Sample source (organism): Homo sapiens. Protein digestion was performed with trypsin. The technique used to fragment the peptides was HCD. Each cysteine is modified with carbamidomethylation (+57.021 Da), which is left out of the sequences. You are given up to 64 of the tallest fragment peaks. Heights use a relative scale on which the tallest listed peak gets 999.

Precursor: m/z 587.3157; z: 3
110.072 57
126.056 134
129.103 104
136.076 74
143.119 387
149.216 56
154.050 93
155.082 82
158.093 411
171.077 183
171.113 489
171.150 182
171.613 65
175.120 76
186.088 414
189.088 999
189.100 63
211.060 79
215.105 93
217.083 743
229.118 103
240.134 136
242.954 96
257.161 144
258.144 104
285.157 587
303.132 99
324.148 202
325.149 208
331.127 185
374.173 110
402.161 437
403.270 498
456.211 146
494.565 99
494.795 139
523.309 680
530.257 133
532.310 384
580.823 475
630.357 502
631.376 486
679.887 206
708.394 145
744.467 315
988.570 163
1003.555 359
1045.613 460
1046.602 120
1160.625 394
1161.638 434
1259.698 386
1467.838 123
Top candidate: SENAVVDGPFLVEKQK
Match confidence: 99%
Mods: none | Formula: C78H126N20O26 | Calculated monoisotopic mass: 1758.9152 Da | Source protein: NHL repeat-containing protein 2 (NHLRC2, Q8NBF2) | Protein positions: 574-589 | Protein's organism: Homo sapiens | Measured neutral mass: 1758.925 Da | Residues whose order the peaks leave open: S1-E2, P9-F10, K14-K16
Fragment matches: y(1)-H2O 129.103 | int(AV-CO) 143.119 | int(GP) 155.082 | int(NA-CO) 158.093 | int(AV) 171.113 | int(NA) 186.088 | a(2) 189.088 | int(VD) 215.105 | b(2) 217.083 | int(VE) 229.118 | y(2)-H2O 257.161 | y(2)-NH3 258.144 | int(NAV) 285.157 | a(3) 303.132 | b(3) 331.127 | b(4) 402.161 | y(3) 403.270 | y(8) 2+ 494.795 | y(9) 2+ 523.309 | y(4) 532.310 | y(10) 2+ 580.823 | y(11) 2+ 630.357 | y(5) 631.376 | y(12) 2+ 679.887 | y(6) 744.467 | y(8) 988.570 | y(9) 1045.613 | y(10) 1160.625 | y(10) 13C 1161.638 | y(11) 1259.698